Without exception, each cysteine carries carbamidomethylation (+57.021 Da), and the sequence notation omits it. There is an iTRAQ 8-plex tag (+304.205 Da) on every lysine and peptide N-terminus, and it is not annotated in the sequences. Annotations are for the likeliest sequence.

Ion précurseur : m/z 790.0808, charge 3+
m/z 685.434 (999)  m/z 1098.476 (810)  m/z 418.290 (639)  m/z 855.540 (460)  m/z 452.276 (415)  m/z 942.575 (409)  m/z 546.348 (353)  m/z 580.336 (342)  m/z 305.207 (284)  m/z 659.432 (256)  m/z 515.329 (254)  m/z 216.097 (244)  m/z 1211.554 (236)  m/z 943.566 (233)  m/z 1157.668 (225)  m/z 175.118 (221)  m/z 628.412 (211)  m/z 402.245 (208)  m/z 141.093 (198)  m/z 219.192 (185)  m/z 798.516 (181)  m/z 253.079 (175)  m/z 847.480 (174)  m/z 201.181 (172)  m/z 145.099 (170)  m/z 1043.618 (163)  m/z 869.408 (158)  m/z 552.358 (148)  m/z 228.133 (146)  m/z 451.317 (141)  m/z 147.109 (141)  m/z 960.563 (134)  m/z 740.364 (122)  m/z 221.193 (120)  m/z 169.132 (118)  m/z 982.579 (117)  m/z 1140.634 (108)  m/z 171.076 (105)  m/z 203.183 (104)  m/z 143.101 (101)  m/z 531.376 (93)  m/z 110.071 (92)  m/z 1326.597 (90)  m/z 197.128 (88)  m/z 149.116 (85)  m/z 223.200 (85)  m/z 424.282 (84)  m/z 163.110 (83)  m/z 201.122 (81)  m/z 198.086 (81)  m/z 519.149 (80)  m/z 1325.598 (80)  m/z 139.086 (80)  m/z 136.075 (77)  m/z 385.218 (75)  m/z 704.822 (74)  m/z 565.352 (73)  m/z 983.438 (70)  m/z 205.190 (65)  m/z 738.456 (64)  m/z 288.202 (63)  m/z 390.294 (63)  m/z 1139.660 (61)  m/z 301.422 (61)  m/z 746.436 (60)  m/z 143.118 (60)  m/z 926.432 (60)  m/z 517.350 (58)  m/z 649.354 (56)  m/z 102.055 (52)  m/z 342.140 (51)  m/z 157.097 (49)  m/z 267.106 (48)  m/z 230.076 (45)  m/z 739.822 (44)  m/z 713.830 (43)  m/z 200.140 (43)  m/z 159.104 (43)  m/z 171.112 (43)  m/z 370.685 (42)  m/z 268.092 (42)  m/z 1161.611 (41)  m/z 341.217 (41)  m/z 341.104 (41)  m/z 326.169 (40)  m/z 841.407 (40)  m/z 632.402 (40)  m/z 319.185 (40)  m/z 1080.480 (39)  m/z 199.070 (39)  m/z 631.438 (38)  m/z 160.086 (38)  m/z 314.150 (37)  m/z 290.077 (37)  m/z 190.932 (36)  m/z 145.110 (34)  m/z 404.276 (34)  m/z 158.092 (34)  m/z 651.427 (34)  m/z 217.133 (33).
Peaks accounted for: y1 (175.118); y2 (288.202); y3 (402.245); y4 (515.329); y5 (628.412); y6 (685.434); y7 (798.516); y8 (855.540); y9 (942.575); y10 (1043.618); y11 (1157.668); b1 (452.276); b2 (580.336); b3 (740.364); b4 (869.408); b5 (926.432); b6 (983.438); b7 (1098.476); b8 (1211.554); b9 (1325.598); y1-NH3 (158.092); y3-NH3 (385.218); y11-H2O (1139.660); y11-NH3 (1140.634); b7-H2O (1080.480); a1 (424.282); internal-GI-CO (143.118); internal-GI (171.112); internal-NT-H2O (198.086); internal-IN-CO (200.140); internal-NT (216.097); internal-IN (228.133); internal-GGD (230.076); internal-LIN (341.217); imm. E (102.055); b9 iso1 (1326.597)
Top hit: FQCEGGDINTSGIGLINIR
Confidence in the match: secure
Not ruled out: -
Calculated mass: 2367.2159 Da
Error: +2.0 ppm
Intensity explained: 52%
Backbone bonds with an ion: 18 of 18
From protein: Masquerade-like protein (C7M84_000416, A0A3R7N9H7)
Protein's organism: Penaeus vannamei
Measured neutral mass: 2367.221 Da
Order not shown by the fragments: none

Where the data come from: Source organism: Penaeus vannamei. Recorded for this sample: material: hepatopancreas; treatment: white spot syndrome virus infection; time: 12 h post infection. The proteins underwent trypsin digestion. The mass spectrometer used for acquisition was Q Exactive HF.